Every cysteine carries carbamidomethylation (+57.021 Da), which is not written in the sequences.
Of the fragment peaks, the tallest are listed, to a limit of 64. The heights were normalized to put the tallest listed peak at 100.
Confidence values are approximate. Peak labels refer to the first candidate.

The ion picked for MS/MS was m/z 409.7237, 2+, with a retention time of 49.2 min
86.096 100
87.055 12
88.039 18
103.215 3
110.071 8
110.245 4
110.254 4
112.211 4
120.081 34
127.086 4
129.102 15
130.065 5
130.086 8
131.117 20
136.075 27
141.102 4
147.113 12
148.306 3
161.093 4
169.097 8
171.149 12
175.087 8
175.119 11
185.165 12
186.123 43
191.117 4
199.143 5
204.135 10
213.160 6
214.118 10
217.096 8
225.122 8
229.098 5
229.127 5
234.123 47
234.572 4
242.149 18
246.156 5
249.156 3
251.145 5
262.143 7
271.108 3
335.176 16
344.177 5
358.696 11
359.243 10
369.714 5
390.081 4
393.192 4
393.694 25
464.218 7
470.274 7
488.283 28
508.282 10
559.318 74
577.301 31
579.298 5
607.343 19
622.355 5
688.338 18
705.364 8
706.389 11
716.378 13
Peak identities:
147.113: y1
204.135: y2
335.176: y3
464.218: y4
577.301: y5
705.364: y6
242.149: b2
129.102: y1-H2O
130.086: y1-NH3
186.123: y2-H2O
688.338: y6-NH3
344.177: y6-H2O(2+)
225.122: b2-NH3
86.096: immonium L/I
Call: LQIEMGK
Posterior probability: 99%
Other candidates: none close
Elemental formula: C35H63N9O11S; Calculated monoisotopic mass: 817.4368 Da; Error: -4.8 ppm; Bonds covered: 6 of 6; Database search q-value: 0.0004; Precursor neutral mass: 817.433 Da; Residues whose order the peaks leave open: none
Likely co-fragmented peptide: NFAELAR, 2+, precursor 410.71. Ions: y1 175.119, y2 246.156, y3 359.243, y4 488.283, y5 559.318, y6 706.389

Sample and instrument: Source organism: Cricetulus griseus. Sample details: strain: CHO-K1 (monoclonal antibody producing); material: cells; medium: SFM-II; treatment: 37 °C (no shift). The protease used was trypsin. The instrument was Orbitrap Eclipse, and the fragmentation method was HCD.